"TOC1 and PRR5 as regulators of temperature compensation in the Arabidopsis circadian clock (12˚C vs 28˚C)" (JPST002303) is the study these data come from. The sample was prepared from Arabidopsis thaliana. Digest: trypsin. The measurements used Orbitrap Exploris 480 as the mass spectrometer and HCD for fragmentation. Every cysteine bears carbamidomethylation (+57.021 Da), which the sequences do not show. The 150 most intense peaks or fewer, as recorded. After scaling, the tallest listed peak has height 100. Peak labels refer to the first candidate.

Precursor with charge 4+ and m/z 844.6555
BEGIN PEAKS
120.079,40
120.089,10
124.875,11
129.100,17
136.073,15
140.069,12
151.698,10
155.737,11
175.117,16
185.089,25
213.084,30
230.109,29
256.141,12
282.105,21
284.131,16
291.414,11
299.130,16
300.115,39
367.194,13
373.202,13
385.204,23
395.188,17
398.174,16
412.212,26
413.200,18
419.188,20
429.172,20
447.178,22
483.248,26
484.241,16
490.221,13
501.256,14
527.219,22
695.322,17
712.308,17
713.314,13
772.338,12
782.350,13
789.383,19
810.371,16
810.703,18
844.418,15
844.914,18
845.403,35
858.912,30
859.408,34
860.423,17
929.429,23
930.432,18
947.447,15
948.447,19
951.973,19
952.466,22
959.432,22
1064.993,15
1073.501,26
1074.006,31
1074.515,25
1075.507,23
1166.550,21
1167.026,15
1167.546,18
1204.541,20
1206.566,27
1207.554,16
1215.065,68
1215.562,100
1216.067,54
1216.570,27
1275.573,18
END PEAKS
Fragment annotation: 120.079 Imm-F; 175.117 y1; 213.084 b2-NH3; 230.109 b2; 299.130 b3-H2O; 300.115 b3-NH3; 373.202 internal TSLA; 412.212 b4-H2O; 413.200 b4-NH3; 483.248 b5-H2O; 484.241 b5-NH3; 501.256 b5; 527.219 internal PWNE; 695.322 b7-H2O; 713.314 internal PWNESV; 782.350 b8-H2O; 789.383 y7; 810.371 y23(3+); 810.703 y23(3+) iso1; 858.912 y17(2+); 859.408 y17(2+) iso1; 860.423 y8; 929.429 b9-H2O; 930.432 b9-H2O iso1; 947.447 b9; 951.973 y19(2+); 952.466 y19(2+) iso1; 1064.993 y21-NH3(2+); 1073.501 y21(2+); 1074.006 y21(2+) iso1; 1074.515 y21(2+) iso2; 1166.550 y22(2+); 1204.541 y12; 1206.566 b23-NH3(2+); 1215.065 b23(2+); 1215.562 b23(2+) iso1; 1216.067 b23(2+) iso2; 1216.570 b23(2+) iso3; 1275.573 y13
Sequences that fit:
1. QTSLAPDSFPWNESVGQQKAEGASANNSNGKR (prob. 0.90)
PTMs: none
Elemental formula: C141H219N45O52
Calculated monoisotopic mass: 3374.5876 Da
Precursor mass error: +1.6 ppm
Bonds covered: 13 of 31
Stretches of unproven order: Q1-T2, S3-A5, P6-F9, N12-E13, S14-V15, G16-K19, E21-A23, N26-K31